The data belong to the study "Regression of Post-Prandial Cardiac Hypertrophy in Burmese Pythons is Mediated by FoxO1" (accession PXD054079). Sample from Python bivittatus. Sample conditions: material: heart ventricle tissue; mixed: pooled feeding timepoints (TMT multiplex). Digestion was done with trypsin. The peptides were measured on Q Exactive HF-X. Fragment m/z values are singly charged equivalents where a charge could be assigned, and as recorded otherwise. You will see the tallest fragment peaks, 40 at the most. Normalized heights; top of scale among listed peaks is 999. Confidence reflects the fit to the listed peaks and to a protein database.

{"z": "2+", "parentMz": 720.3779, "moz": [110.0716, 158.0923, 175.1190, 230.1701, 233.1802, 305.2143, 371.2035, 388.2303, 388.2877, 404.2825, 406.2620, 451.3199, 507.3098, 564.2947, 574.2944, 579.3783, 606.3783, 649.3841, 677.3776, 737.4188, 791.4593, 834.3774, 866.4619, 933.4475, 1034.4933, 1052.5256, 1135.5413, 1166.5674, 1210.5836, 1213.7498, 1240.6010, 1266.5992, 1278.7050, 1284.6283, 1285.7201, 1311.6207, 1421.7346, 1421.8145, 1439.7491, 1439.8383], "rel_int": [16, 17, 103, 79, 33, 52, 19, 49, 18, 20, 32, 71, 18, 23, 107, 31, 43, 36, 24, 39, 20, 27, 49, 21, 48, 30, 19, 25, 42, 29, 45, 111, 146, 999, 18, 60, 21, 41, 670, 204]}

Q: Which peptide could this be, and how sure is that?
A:
1) [TMTpro]-TTVMEGENVR (confidence 0.99)

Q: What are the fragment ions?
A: 1439.7491: parent+; 574.2944: y5+; 175.1190: y1+; 305.2143: intact tag; 388.2303: y3+; 866.4619: b5+; 1034.4933: y9+; 606.3783: b3+; 737.4188: b4+; 406.2620: b1+; 1052.5256: b7+; 834.3774: y7+; 1166.5674: b8+; 933.4475: y8+; 371.2035: y3-NH3+; 507.3098: b2+; 158.0923: y1-NH3+

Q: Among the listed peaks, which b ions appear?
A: b1, b2, b3, b4, b5, b7 and b8.

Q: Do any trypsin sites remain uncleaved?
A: The peptide contains none.